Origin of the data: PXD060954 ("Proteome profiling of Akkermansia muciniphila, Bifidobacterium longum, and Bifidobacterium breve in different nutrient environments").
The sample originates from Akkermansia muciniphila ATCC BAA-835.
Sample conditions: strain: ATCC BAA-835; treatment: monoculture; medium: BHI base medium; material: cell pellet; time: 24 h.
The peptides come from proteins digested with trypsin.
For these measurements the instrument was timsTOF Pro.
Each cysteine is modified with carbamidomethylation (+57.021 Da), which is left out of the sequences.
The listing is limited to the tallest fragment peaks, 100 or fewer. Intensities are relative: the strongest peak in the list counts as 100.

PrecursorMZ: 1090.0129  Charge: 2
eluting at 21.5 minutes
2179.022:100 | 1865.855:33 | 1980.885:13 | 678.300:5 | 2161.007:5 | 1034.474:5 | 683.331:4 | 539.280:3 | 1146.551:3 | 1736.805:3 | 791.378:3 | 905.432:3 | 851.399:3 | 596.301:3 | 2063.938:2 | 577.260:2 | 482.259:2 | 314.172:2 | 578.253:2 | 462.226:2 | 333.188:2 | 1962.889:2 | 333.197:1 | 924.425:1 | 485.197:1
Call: VVDPAGGSWYLENLTDEASR - 0.99
Modifications: none | Molecular formula: C95H143N25O34 | Calculated mass: 2178.0229 Da | Precursor error: -5.4 ppm | Share of listed intensity explained: 91% | Bond coverage: 13 of 19 | Protein's organism: Akkermansia muciniphila | Residues the ladder does not order: P4-A5, W9-L11, A18-R20
Peak identities:
  314.172 b3+
  333.188 y3+
  462.226 y4+
  482.259 b5+
  539.280 b6+
  577.260 y5+
  596.301 b7+
  678.300 y6+
  683.331 b8+
  791.378 y7+
  851.399 b9-H2O+
  905.432 y8+
  924.425 y17-H2O++
  1034.474 y9+
  1865.855 y17+
  1962.889 y18-H2O+
  1980.885 y18+
  2179.022 p+